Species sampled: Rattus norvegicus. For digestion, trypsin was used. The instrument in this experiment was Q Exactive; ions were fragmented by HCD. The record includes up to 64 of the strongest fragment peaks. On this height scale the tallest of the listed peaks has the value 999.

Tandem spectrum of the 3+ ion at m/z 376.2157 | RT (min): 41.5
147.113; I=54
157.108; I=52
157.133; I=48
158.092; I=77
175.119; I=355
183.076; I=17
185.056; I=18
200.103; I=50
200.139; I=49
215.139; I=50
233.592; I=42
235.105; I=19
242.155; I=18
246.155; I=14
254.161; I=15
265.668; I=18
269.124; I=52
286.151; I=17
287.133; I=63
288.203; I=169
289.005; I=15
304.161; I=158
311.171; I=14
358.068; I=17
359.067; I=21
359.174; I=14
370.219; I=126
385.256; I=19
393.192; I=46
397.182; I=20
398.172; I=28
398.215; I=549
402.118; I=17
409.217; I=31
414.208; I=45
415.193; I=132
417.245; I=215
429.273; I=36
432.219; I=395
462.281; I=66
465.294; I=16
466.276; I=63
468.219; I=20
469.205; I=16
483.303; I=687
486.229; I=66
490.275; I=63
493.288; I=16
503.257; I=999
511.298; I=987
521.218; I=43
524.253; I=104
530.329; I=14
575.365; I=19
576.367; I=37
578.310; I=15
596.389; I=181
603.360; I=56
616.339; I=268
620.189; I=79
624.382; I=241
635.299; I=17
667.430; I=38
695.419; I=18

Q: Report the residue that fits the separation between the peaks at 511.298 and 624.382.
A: The two peaks differ by 113.084; this matches leucine or isoleucine (L/I), residue mass 113.084.

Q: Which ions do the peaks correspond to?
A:
  157.11 y_1-H2O
  158.09 y_1-NH3
  175.12 y_1
  200.10 int(AQ)
  254.16 b_2
  286.15 y_2-H2O
  287.13 y_2-NH3
  304.16 y_2
  370.22 a_4
  398.22 b_4
  414.21 y_3-H2O
  415.19 y_3-NH3
  432.22 y_3
  483.30 a_5
  486.23 y_4-NH3
  493.29 b_5-H2O
  503.26 y_4
  511.30 b_5
  596.39 a_6
  616.34 y_5
  624.38 b_6
  695.42 b_7

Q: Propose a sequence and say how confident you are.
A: RPSGLLAQER (almost certain)

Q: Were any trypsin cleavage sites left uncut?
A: No missed cleavages.